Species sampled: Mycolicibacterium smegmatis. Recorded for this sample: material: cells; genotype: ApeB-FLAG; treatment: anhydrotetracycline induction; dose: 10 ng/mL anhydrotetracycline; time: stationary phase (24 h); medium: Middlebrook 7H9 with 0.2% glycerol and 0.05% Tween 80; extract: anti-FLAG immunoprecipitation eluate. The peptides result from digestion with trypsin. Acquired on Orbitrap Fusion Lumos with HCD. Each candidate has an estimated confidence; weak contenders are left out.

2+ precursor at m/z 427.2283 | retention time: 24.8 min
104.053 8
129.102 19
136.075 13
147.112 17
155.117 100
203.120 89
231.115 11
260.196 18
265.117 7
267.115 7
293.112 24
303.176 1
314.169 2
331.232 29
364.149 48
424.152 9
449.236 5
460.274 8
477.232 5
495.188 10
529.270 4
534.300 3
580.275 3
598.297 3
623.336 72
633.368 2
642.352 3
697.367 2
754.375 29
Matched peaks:
| m/z | ion |
|---|---|
| 203.12 | a(2) |
| 623.34 | y(5) |
| 364.15 | internal YEA |
| 331.23 | y(3) |
| 754.38 | y(6) |
| 293.11 | internal YE |
| 129.10 | y(1)-H2O |
| 260.20 | y(2) |
| 147.11 | y(1) |
| 136.08 | immonium Y |
| 231.12 | b(2) |
| 495.19 | internal MYEA |
| 424.15 | internal MYE |
| 460.27 | y(4) |
| 104.05 | immonium M |
| 265.12 | internal YE-CO |
| 477.23 | internal YEAL |
| 314.17 | internal EAL |
Sequence: VMYEALK
Posterior probability: 99%
Mods: none
Chemical formula: C39H64N8O11S
Mass error: +0.6 ppm
Matched intensity: 76%
Protein's organism: Mycolicibacterium smegmatis
Stretches of unproven order: none